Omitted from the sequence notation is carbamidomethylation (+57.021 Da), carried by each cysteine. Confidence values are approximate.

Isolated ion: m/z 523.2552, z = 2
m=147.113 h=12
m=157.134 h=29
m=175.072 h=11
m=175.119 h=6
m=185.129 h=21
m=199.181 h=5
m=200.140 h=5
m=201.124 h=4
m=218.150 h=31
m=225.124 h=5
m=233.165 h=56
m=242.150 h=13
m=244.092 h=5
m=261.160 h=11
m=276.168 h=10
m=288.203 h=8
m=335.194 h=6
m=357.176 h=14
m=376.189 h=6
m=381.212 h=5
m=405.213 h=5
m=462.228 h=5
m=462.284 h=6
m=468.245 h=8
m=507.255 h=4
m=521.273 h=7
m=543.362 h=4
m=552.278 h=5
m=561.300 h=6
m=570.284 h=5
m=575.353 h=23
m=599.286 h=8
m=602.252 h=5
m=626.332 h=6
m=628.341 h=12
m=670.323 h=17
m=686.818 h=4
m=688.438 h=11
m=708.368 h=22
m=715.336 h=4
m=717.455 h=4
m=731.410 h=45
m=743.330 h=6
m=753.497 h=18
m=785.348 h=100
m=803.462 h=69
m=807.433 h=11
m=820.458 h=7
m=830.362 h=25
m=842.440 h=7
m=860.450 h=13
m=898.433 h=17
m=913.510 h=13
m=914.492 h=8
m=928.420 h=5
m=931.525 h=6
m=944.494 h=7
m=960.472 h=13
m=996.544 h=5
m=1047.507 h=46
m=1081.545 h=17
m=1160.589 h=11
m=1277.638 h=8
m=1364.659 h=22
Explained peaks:
147.113 → y1
200.140 → y2-18
201.124 → y2-17
218.150 → y2
233.165 → a2
261.160 → b2
376.189 → b3
381.212 → y3
468.245 → y4
599.286 → y5
670.323 → y6
785.348 → y7
898.433 → y8
Plausible peptides:
- FLDAMSYAK (99%)
Mods: none; Formula: C48H72N10O14S; Precursor mass error: +0.8 ppm; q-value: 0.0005; Source protein: Beta-hexosaminidase (NEMVEDRAFT_v1g237718, A7RET7); Protein positions: 205-213; Order not shown by the fragments: none

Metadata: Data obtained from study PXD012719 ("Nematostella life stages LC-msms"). Source species: Nematostella vectensis. Enzyme: trypsin. Analysis was carried out on Q Exactive. Multiply charged fragments may be listed at their singly charged m/z, since the data were charge-deconvoluted.